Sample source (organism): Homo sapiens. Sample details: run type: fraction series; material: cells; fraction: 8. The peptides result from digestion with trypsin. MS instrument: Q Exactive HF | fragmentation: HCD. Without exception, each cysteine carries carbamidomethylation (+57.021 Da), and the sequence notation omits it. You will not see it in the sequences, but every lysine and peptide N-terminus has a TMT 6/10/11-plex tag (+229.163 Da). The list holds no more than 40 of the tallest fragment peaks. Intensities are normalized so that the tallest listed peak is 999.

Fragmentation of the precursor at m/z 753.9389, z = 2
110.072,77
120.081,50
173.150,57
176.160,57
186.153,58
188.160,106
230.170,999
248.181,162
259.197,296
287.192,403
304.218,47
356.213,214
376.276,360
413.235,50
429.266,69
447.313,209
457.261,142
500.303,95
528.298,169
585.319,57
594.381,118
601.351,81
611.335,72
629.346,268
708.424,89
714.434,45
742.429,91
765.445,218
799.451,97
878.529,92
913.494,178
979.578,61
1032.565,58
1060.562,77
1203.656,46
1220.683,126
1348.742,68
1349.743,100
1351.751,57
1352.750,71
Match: IQAQENFAK [0.98]
Formula: C62[13C]8H113N15[15N]2O19
Precursor error: +1.6 ppm
Cleavages seen: 4 of 8
Neutral mass: 1505.863 Da
Annotation:
376.276  y1
447.313  y2
594.381  y3
708.424  y4
799.451  b5
913.494  b6
1060.562  b7
1032.565  a7
120.081  immonium F
230.170  tag ion